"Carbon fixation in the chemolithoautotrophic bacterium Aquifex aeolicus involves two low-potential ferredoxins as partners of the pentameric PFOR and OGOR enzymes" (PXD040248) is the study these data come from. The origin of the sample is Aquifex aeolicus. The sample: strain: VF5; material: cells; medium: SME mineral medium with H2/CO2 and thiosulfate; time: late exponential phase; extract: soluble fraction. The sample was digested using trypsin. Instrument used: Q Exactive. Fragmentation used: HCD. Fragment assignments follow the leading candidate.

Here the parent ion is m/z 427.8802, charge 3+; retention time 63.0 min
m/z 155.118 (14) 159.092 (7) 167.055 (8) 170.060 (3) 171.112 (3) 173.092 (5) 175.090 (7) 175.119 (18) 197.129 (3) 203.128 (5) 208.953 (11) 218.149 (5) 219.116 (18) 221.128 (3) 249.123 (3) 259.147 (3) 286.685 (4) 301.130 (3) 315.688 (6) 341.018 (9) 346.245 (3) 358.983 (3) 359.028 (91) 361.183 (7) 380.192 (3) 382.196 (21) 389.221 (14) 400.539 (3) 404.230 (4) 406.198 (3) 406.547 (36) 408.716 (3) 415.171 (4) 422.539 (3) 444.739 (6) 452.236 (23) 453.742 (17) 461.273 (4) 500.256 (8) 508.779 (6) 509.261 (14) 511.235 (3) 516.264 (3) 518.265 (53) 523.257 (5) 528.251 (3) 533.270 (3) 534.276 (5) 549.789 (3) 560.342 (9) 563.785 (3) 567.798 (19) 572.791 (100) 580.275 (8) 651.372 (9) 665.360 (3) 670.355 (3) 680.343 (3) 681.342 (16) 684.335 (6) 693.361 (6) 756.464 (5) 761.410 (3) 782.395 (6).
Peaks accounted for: 175.119 y(1), 361.183 y(3), 259.147 y(4)++, 315.688 y(5)++, 389.221 y(6)++, 453.742 y(7)++, 518.265 y(8)++, 567.798 y(9)++, 500.256 y(4)-NH3, 444.739 y(7)-H2O++, 509.261 y(8)-H2O++, 219.116 a(2), 406.547 p-CH4SO+++
First choice: M[Oxidation]VEEFIRGER - 0.99
Precursor mass error: +0.3 ppm
Explained intensity: 32%
Cleavages seen: 8 of 9
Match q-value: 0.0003
Source protein: Inositol-3-phosphate synthase (ENJ61_05275, A0A7C5L9K3)
Location: 357-366
Stretches of unproven order: G8-E9